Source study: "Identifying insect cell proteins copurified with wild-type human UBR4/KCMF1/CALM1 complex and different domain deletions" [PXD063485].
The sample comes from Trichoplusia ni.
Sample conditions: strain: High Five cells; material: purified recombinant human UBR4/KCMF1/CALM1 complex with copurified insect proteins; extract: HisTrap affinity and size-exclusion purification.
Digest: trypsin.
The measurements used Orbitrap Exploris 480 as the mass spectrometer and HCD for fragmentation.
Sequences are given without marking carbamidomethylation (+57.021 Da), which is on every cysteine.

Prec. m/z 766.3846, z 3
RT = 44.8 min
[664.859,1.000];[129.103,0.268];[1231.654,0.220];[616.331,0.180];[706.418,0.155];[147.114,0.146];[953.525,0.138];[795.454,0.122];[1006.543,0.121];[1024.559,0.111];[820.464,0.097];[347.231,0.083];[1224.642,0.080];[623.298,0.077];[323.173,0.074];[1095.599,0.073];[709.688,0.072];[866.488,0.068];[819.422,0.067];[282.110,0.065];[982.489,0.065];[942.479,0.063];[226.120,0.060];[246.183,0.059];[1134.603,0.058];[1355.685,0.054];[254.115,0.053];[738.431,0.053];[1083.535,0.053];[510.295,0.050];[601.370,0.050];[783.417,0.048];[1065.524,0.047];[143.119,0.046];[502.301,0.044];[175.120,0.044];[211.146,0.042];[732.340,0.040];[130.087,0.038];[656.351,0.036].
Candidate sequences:
1. GIKGDCTPLMEAASAGHVDIVR: 0.99
Monoisotopic mass: 2296.1304 Da; Precursor error: +0.7 ppm; Intensity explained: 29%; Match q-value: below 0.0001; Protein: Ankyrin repeat domain-containing protein 17 isoform X1 (LOC113496677, A0A7E5VUF2); Residues: 259-280; Measured neutral mass: 2296.132 Da; Stretches of unproven order: G1-I2, K3-T7, P8-L9, D19-V21
Peak labels: y1 175.120 | y4 502.301 | y5 601.370 | y6 738.431 | y7 795.454 | y8 866.488 | y9 953.525 | y10 1024.559 | y11 1095.599 | y12 1224.642 | y13 1355.685 | y15 2+ 783.417 | y20 3+ 709.688 | b7 732.340 | b9 942.479 | y10-H2O 1006.543 | a2 143.119